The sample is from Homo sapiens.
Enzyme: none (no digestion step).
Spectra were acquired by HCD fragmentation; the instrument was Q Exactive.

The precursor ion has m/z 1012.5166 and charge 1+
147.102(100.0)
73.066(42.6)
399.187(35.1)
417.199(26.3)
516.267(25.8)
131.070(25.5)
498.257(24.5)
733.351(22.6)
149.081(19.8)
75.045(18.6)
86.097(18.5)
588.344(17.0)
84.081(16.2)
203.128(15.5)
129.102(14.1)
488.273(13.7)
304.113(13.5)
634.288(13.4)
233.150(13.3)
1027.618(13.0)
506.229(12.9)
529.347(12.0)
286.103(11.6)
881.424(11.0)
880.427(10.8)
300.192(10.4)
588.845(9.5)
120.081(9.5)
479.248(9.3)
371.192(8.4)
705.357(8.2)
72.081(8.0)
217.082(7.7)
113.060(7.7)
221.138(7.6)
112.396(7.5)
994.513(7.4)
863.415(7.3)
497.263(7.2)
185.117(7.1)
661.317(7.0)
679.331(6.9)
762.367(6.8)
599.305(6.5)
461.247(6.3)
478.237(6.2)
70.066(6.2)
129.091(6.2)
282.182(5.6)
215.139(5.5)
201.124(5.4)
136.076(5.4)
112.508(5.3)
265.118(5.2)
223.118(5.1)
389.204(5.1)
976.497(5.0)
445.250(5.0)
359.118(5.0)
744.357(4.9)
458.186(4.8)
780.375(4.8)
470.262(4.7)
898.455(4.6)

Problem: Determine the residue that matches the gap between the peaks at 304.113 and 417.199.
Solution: The distance between the peaks is 113.086, which fits the residue mass of leucine or isoleucine (L/I), 113.084.

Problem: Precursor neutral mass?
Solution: 1011.509 Da. Working: subtract the proton mass 1.00728 from the m/z, then multiply by 1.

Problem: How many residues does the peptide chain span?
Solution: Length: 9 residues.

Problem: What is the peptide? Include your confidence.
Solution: SESLVYTTL 99%

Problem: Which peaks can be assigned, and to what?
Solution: 399.19 (b4-H2O), 417.20 (b4), 516.27 (b5), 498.26 (b5-H2O), 86.10 (imm(L/I)), 488.27 (a5), 304.11 (b3), 233.15 (y2), 881.42 (b8), 300.19 (int SLV), 479.25 (y4-H2O), 72.08 (imm(V)), 217.08 (b2), 994.51 (prec-H2O), 863.42 (b8-H2O), 497.26 (y4), 661.32 (b6-H2O), 679.33 (b6), 762.37 (b7-H2O), 282.18 (int SLV-H2O), 215.14 (y2-H2O), 136.08 (imm(Y)), 389.20 (a4), 780.38 (b7)

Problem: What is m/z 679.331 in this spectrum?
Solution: Peak at m/z 679.331, assigned b6: the first 6 residues (SESLVY), charge 1+.